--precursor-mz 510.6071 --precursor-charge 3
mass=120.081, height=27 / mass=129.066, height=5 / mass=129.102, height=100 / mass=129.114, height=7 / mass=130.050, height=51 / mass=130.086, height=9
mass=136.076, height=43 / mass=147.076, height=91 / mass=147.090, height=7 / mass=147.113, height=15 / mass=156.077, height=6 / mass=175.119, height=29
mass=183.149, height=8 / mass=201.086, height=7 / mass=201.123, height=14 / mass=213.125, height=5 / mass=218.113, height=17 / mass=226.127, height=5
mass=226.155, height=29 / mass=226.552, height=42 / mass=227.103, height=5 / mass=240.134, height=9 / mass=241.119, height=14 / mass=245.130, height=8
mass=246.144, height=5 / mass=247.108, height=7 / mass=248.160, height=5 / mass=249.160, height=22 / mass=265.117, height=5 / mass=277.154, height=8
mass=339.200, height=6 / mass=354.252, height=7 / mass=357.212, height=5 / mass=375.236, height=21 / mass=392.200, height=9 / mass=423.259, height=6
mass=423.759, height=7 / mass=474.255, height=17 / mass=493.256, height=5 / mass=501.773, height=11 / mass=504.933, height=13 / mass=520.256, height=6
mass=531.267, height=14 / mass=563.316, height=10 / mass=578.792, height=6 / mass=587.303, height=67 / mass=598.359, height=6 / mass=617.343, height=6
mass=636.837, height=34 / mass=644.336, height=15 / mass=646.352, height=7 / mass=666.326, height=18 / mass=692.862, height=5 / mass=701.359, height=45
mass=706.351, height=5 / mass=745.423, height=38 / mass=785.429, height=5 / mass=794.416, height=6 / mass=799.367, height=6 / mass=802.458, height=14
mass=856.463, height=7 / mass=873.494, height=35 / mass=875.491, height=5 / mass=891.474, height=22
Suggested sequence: KEVPEFRPGDTVR (0.99)
Modified residues: none
Chemical formula: C67H108N20O21
Calculated monoisotopic mass: 1528.7998 Da
Error: -0.2 ppm
Matched intensity: 29%
Bonds covered: 7 of 12
Precursor neutral mass: 1528.799 Da
Specificity: one end was not made by the enzyme
Order taken from the database: P4-E5, F6-R7, P8-D10, T11-V12
Matched peaks:
175.12: y1
375.24: y3
644.34: y6
474.26: y8^2
587.30: y10^2
636.84: y11^2
701.36: y12^2
357.21: b3
578.79: y10-NH3^2
240.13: b2-H2O
241.12: b2-NH3
339.20: b3-H2O
504.93: precursor-NH3^3
120.08: imm. F
129.11: imm. R

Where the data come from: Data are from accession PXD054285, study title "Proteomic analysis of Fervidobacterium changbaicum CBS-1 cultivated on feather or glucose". Sample species: Fervidobacterium changbaicum. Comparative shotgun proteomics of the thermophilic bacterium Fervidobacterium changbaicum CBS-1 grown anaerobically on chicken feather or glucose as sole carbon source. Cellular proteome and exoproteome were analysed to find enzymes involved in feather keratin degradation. Conditions of this sample: strain: CBS-1; genome: CP026721. Proteolysis: trypsin. Spectra were acquired on Orbitrap Exploris 480.